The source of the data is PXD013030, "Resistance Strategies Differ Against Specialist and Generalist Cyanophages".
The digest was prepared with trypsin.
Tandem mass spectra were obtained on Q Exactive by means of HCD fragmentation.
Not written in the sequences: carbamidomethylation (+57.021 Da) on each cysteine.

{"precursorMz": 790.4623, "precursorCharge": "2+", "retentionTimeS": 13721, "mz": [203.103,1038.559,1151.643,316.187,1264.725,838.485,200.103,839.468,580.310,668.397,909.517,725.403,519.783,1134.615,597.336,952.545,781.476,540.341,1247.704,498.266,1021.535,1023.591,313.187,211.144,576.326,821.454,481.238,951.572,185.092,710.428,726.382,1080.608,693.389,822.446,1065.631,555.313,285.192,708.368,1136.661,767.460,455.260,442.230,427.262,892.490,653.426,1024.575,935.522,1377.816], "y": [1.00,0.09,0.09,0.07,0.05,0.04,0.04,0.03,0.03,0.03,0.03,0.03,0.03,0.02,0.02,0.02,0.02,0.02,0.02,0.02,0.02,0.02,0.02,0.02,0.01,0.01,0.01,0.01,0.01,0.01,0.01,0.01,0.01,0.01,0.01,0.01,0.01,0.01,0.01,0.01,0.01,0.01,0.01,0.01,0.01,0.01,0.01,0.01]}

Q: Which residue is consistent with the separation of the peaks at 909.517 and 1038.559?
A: They sit 129.042 apart, and that matches glutamate (E) (residue mass 129.043).

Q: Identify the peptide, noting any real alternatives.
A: {"GAALNAVQLAELLLPS": "fairly confident"}

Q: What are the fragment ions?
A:
185.09 y2-H2O
200.10 b3
203.10 y2
211.14 int(LP)
285.19 a4
313.19 b4
316.19 y3
442.23 int(QLAE)
481.24 b6-NH3
498.27 b6
580.31 b7-NH3
597.34 b7
708.37 b8-NH3
821.45 b9-NH3
838.49 b9
892.49 b10-NH3
909.52 b10
1021.54 b11-NH3
1038.56 b11
1134.62 b12-NH3
1136.66 y11-NH3
1151.64 b12
1247.70 b13-NH3
1264.73 b13
1377.82 b14

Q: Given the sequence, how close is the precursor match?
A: Calc. m/z 790.4563, error +7.6 ppm.